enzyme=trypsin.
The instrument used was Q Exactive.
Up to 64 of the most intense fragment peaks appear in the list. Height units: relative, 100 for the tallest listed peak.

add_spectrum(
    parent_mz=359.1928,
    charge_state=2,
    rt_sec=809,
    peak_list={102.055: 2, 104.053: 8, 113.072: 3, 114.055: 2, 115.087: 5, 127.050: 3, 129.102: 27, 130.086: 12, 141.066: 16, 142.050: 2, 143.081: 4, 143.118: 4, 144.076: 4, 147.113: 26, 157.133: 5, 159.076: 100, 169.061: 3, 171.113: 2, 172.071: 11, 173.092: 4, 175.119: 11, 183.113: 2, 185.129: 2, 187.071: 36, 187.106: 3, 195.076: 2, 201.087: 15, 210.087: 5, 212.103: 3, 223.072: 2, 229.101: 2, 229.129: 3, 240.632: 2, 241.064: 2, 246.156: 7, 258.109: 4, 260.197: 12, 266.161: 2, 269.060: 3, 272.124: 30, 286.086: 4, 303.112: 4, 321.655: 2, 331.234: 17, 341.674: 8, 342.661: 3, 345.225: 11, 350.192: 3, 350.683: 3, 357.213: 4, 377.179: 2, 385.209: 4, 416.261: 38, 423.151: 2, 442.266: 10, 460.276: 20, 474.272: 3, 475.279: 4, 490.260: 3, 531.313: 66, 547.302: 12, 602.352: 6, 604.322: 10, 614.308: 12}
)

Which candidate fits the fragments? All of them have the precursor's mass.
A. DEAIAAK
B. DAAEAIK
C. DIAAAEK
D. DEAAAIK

Answer: B
b and y ions that find a matching peak: 2 for A, 9 for B, 2 for C and 4 for D.

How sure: confident
Assigned peaks: 147.113 y1 +K | 260.197 y2 +I | 331.234 y3 +A | 460.276 y4 +E | 531.313 y5 +A | 266.161 y5 2+ | 602.352 y6 +A | 187.071 b2 +DA | 258.109 b3 +A | 129.102 y1-H2O | 130.086 y1-NH3 | 442.266 y4-H2O | 169.061 b2-H2O | 159.076 a2 | 350.683 p-NH3 2+ | 115.087 internal AA-CO | 143.081 internal AA | 157.133 internal AI-CO | 173.092 internal AE-CO | 185.129 internal AI | 201.087 internal AE | 272.124 internal AAE | 385.209 internal AEAI | 102.055 E immonium